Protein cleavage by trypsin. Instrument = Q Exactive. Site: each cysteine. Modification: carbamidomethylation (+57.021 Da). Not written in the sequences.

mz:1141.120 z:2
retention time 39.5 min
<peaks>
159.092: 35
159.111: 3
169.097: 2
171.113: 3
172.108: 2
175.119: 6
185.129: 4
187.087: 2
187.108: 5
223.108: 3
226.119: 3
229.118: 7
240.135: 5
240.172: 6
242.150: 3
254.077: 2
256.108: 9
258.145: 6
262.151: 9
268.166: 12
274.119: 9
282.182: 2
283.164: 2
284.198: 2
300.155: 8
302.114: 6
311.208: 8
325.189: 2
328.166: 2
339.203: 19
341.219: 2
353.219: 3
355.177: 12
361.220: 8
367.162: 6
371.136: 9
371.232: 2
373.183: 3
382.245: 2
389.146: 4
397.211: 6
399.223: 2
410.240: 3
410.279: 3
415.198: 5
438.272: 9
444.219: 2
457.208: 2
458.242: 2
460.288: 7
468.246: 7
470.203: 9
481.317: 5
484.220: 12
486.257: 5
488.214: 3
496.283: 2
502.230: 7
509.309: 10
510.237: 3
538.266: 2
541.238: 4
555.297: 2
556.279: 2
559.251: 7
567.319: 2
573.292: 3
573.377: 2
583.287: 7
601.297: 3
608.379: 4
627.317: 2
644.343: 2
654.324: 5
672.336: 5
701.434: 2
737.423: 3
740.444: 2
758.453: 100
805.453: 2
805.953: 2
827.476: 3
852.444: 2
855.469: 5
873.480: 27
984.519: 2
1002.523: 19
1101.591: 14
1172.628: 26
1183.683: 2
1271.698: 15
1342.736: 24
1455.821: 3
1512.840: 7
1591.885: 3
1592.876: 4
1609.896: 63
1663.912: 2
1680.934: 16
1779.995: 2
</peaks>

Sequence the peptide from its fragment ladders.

Taking the precursor at m/z 1141.120 with its charge of 2+, we get a neutral mass of 2280.225 Da.

y ladder, read from the C-terminal end, beginning with water plus a proton (19.018):
y1 175.119: +156.101 = R
y2 262.151: +87.032 = S
y3 361.220: +99.069 = V
y4 460.288: +99.068 = V
y5 573.377: +113.089 = L/I
y6 701.434: +128.057 = Q
y7 758.453: +57.019 = G
y8 873.480: +115.027 = a mass that would fit D
y9 1002.523: +129.043 = E
y10 1101.591: +99.068 = V
y11 1172.628: +71.037 = A
y12 1271.698: +99.070 = V
y13 1342.736: +71.038 = A
y14 1455.821: +113.085 = L/I
y15 1512.840: +57.019 = G
y16 1609.896: +97.056 = P
y17 1680.934: +71.038 = A
y18 1779.995: +99.061 = V
From the end of the y ladder to the whole peptide (MH+): 501.24 = residues left unassigned

b ions, from the N-terminus, starting at a proton (1.007):
b2 229.118: +228.111 = a mass that would fit D + L/I, or E + V, or M + P
b3 415.198: +186.080 = W
b4 502.230: +87.032 = S
b5 601.297: +99.067 = V
b6 672.336: +71.039 = A

Reading, N- to C-terminus: <gap 228.111>WSVAPGLAVAVE<gap 115.027>GQLVVSR (unresolved stretches are given as masses). Each L may be isoleucine.

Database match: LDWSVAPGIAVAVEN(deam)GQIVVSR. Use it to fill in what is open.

228.111 = LD (calculated 228.111)
115.027 = N(deam) (calculated 115.027)
Peptide mass: 2280.211 Da (calculated).

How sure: 99%
Ion assignments:
175.119	y1
262.151	y2
361.220	y3
460.288	y4
573.377	y5
701.434	y6
758.453	y7
873.480	y8
1002.523	y9
1101.591	y10
1172.628	y11
1271.698	y12
1342.736	y13
1455.821	y14
1512.840	y15
1609.896	y16
805.453	y16 2+
1680.934	y17
1779.995	y18
229.118	b2
415.198	b3
502.230	b4
601.297	b5
672.336	b6
740.444	y7-H2O
855.469	y8-H2O
984.519	y9-H2O
1591.885	y16-H2O
1592.876	y16-NH3
1663.912	y17-NH3
484.220	b4-H2O
583.287	b5-H2O
654.324	b6-H2O
644.343	a6
159.111	internal SV-CO
169.097	internal AP
171.113	internal VA
185.129	internal IA
187.108	internal SV
226.119	internal APG
240.135	internal SVA-H2O
242.150	internal QI
256.108	internal WS-H2O
258.145	internal SVA
268.166	internal VAP
274.119	internal WS
284.198	internal IAV
300.155	internal AVE
302.114	internal DW
325.189	internal VAPG
339.203	internal APGI
341.219	internal QIV
371.136	internal DWS-H2O
389.146	internal DWS
399.223	internal VAVE
438.272	internal PGIAV
488.214	internal DWSV
509.309	internal PGIAVA
159.092	imm. W
805.953	y16 2+ isotope